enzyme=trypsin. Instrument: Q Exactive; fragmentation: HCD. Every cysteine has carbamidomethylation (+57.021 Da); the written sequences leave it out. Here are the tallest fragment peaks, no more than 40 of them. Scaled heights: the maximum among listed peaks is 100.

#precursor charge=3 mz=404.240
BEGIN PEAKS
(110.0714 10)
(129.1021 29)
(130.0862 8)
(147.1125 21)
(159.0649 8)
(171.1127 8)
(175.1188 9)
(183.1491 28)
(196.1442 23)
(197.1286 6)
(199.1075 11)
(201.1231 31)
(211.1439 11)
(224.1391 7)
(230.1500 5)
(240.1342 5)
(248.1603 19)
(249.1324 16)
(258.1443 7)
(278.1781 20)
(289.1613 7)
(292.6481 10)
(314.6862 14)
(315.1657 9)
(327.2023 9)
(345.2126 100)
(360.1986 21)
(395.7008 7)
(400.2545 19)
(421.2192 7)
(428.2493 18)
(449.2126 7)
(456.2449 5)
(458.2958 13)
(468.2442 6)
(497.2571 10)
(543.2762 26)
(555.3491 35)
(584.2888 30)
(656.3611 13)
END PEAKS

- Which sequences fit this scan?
  DIKEGIPLPTK
Confidence: secure, 99%
Not ruled out: none close

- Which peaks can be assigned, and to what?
  129.1021	y1-H2O
130.0862	y1-NH3
147.1125	y1
171.1127	int(GI)
183.1491	int(IP-CO)
199.1075	int(PT)
201.1231	a2
211.1439	int(IP)
230.1500	y2-H2O
240.1342	int(KE-H2O)
248.1603	y2
258.1443	int(KE)
278.1781	y5++
315.1657	int(KEG)
327.2023	y3-H2O
345.2126	y3
428.2493	int(IKEG)
458.2958	y4
468.2442	b4-H2O
543.2762	b5
555.3491	y5
656.3611	b6

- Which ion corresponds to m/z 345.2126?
  Ion y3 is the peak at m/z 345.2126: the last 3 residues (PTK), charge 1+.

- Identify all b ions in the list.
  b5 and b6.